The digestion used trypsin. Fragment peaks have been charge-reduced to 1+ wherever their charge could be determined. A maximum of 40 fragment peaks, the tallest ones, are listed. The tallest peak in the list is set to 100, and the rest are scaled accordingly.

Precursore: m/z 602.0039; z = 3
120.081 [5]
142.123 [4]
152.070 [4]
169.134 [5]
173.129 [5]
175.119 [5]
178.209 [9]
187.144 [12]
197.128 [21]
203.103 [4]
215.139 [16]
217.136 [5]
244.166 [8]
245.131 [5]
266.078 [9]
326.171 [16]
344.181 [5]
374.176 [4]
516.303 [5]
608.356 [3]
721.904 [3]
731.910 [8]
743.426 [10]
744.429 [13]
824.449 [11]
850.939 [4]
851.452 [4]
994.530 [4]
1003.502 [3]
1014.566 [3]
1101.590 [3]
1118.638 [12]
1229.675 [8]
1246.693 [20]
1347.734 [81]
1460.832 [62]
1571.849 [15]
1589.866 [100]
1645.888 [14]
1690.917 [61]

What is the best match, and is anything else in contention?
LTELTQSPLFETLRR (high, 99%)

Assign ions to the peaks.
120.08,F immonium
175.12,y1
187.14,a2
197.13,b2-H2O
215.14,b2
326.17,b3-H2O
344.18,b3
516.30,y8^2
721.90,y12-H2O^2
1014.57,y8-NH3
1101.59,y9-NH3
1118.64,y9
1229.68,y10-NH3
1246.69,y10
1347.73,y11
1460.83,y12
1571.85,y13-H2O
1589.87,y13
1690.92,y14

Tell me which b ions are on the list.
b2 and b3.

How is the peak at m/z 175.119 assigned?
At m/z 175.119: y1, corresponding to the last residue (R), charge 1+.

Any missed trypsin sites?
It contains 1, located after R14.